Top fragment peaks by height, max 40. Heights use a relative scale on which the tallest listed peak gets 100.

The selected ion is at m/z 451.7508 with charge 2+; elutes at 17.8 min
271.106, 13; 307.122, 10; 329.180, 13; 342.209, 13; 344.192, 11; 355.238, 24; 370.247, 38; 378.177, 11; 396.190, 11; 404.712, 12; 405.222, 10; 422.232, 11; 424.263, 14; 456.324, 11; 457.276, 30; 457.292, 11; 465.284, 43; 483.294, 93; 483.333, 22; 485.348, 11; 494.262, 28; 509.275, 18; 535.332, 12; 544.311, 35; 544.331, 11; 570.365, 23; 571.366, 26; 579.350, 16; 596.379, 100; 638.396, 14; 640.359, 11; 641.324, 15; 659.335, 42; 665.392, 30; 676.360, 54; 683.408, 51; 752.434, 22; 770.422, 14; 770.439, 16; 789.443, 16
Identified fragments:
- 307.122: y3
- 329.180: QIS internal
- 342.209: b6^2
- 355.238: b3
- 370.247: LKQ internal
- 457.276: KQIS internal
- 465.284: b4-H2O
- 483.294: b4
- 579.350: b5-NH3
- 596.379: b5
- 659.335: y6-NH3
- 665.392: b6-H2O
- 676.360: y6
- 683.408: b6
- 752.434: b7-H2O
- 770.439: b7
- 789.443: y7
Putative peptide: (ac)-ALKQISSN (99%)
Modified residues: acetylation on the N-terminus
Elemental formula: C38H67N11O14
Theoretical neutral mass: 901.4869 Da
Precursor mass error: +0.2 ppm
Protein match: S-formylglutathione hydrolase (Esd, Q9R0P3)
Measured neutral mass: 901.487 Da

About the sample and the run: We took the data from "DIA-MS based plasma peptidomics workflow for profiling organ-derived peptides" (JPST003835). Organism of origin: Mus musculus. Sample conditions: material: liver; extract: endogenous peptide extract. No enzymatic digestion preceded the measurement of these peptides. Data were collected on timsTOF HT.